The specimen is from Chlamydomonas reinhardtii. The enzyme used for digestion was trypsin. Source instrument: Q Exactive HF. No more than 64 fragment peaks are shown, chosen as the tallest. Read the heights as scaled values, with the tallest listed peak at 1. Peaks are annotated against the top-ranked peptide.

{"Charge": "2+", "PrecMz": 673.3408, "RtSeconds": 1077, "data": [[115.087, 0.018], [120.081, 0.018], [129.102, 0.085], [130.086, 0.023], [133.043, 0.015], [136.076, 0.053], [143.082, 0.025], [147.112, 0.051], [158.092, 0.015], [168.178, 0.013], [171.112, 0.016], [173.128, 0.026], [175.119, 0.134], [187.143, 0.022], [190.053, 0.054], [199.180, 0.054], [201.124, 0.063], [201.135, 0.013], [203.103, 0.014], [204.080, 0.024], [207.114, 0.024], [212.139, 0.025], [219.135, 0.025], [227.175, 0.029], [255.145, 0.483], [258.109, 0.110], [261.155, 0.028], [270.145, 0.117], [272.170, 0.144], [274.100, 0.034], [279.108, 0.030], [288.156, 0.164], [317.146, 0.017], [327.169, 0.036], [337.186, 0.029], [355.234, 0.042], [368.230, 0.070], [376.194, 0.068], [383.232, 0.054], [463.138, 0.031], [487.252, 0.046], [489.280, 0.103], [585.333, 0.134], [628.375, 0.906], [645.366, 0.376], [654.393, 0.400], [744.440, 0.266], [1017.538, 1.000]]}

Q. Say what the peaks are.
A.
175.119,y1
376.194,y4
489.280,y5
645.366,y7
744.440,y8
1017.538,y11
143.082,b2
258.109,b3
158.092,y1-NH3
115.087,a2

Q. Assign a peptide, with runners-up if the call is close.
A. AADASGEVGVLSGGR
Certainty: almost certain, 99%

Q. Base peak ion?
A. You are looking at y11 at m/z 1017.538, which corresponds to the last 11 residues (SGEVGVLSGGR), charge 1+.